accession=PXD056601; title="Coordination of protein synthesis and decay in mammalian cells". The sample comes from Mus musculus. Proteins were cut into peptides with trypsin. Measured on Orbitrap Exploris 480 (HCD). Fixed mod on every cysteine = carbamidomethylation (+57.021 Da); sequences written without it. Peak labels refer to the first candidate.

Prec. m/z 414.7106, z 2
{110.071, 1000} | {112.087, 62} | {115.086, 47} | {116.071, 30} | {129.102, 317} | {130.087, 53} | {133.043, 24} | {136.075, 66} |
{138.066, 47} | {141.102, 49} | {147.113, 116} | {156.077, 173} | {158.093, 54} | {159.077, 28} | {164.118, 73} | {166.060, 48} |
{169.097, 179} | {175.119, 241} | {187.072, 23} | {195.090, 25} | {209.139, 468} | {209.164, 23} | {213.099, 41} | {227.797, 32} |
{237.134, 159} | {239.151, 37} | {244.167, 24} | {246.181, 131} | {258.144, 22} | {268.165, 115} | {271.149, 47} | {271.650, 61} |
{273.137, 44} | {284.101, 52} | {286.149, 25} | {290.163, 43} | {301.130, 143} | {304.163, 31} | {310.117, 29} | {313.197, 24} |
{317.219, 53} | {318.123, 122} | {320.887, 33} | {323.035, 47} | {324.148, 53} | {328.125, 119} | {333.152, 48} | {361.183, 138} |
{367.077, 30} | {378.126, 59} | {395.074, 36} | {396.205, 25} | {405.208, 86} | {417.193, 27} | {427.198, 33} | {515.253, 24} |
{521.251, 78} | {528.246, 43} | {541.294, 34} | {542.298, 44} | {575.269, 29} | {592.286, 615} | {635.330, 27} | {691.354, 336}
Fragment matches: [(175.119, "y1"), (521.251, "y4"), (592.286, "y5"), (691.354, "y6"), (237.134, "b2"), (158.093, "y1-NH3"), (318.123, "y2-NH3"), (417.193, "y3-NH3"), (290.163, "b3-H2O"), (209.139, "a2"), (159.077, "int. AS"), (258.144, "int. VAS"), (110.071, "immonium H"), (112.087, "immonium R-NH3"), (133.043, "immonium C(cam)")]
ID: HVASVCR (prob. 0.95)
Modified residues: only the fixed ones
Formula: C33H57N13O10S
Monoisotopic mass: 827.4072 Da
Bonds covered: 4 of 6
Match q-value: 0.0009
From protein: EGF domain-specific O-linked N-acetylglucosamine transferase (Eogt, Q8BYW9)
Species: Mus musculus
Precursor neutral mass: 827.407 Da